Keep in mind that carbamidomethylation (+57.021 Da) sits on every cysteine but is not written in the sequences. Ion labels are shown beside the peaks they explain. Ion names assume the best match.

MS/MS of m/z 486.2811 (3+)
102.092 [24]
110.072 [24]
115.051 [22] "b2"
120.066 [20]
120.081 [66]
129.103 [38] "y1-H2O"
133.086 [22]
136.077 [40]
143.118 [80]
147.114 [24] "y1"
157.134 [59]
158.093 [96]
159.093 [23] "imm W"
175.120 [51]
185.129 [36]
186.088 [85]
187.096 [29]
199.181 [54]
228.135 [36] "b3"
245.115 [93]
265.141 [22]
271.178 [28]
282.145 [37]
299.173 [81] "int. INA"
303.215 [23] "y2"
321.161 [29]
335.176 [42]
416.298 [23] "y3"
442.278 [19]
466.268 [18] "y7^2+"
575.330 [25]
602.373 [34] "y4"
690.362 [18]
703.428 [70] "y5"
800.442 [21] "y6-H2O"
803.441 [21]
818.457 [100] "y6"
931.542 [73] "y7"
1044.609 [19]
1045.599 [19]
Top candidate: GGINALLDTWIRK
Chance of being right: 0.99
Mods: none
Elemental formula: C66H109N19O18
Matched intensity: 36%
Cleavages seen: 9 of 12
Termini: one end was not made by the enzyme
Order not fixed by the main ion series: N4-L6

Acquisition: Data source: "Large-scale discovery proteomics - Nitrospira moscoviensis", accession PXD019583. Organism: Nitrospira moscoviensis. Recorded for this sample: strain: M-1; genome: NZ_CP011801.1; material: cells; medium: NOB mineral salts medium with nitrite; setting: membrane bioreactor, steady state; extract: membrane protein fraction (DDM solubilised). The proteins were cleaved with trypsin. The data come from Q Exactive.